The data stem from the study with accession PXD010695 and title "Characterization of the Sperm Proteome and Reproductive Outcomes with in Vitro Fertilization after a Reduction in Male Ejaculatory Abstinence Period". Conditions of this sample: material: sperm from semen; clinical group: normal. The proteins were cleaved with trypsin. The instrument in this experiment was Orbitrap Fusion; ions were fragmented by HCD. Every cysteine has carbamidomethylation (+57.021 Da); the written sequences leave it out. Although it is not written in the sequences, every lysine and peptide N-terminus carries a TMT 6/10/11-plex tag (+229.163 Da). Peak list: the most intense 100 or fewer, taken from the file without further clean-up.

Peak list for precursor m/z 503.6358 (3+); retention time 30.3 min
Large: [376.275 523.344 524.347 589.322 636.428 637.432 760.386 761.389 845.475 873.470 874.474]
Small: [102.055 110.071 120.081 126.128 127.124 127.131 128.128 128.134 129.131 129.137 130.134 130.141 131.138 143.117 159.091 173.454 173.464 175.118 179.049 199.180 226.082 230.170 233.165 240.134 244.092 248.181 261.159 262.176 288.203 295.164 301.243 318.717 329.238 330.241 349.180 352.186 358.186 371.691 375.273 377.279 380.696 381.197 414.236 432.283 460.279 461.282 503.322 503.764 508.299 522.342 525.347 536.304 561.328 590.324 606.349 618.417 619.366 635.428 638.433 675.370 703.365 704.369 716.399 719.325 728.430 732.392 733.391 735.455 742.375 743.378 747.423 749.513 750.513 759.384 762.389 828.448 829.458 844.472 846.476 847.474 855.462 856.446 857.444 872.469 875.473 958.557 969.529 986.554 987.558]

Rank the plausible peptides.
1. VMENGLLFK - 0.99

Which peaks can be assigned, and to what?
102.055 = immonium E; 120.081 = immonium F; 126.128 = reporter; 127.124 = reporter; 127.131 = reporter; 128.128 = reporter; 128.134 = reporter; 129.131 = reporter; 129.137 = reporter; 130.134 = reporter; 130.141 = reporter; 131.138 = reporter; 226.082 = internal EN-18; 230.170 = tag ion; 233.165 = internal LF-28; 244.092 = internal EN; 261.159 = internal LF; 262.176 = y(2)^2; 301.243 = a(1); 318.717 = y(3)^2; 329.238 = b(1); 330.241 = b(1) 13C; 376.275 = y(1); 377.279 = y(1) 13C; 432.283 = a(2); 460.279 = b(2); 461.282 = b(2) 13C; 523.344 = y(2); 524.347 = y(2) 13C; 525.347 = y(2) 13C2; 561.328 = a(3); 589.322 = b(3); 590.324 = b(3) 13C; 618.417 = y(3)-18; 636.428 = y(3); 637.432 = y(3) 13C; 638.433 = y(3) 13C2; 675.370 = a(4); 703.365 = b(4); 704.369 = b(4) 13C; 732.392 = a(5); 733.391 = a(5) 13C; 742.375 = b(5)-18; 743.378 = b(5)-18 13C; 749.513 = y(4); 750.513 = y(4) 13C; 760.386 = b(5); 761.389 = b(5) 13C; 762.389 = b(5) 13C2; 845.475 = a(6); 846.476 = a(6) 13C; 847.474 = a(6) 13C2; 855.462 = b(6)-18; 856.446 = b(6)-17; 857.444 = b(6)-17 13C; 873.470 = b(6); 874.474 = b(6) 13C; 875.473 = b(6) 13C2; 958.557 = a(7); 969.529 = b(7)-17; 986.554 = b(7); 987.558 = b(7) 13C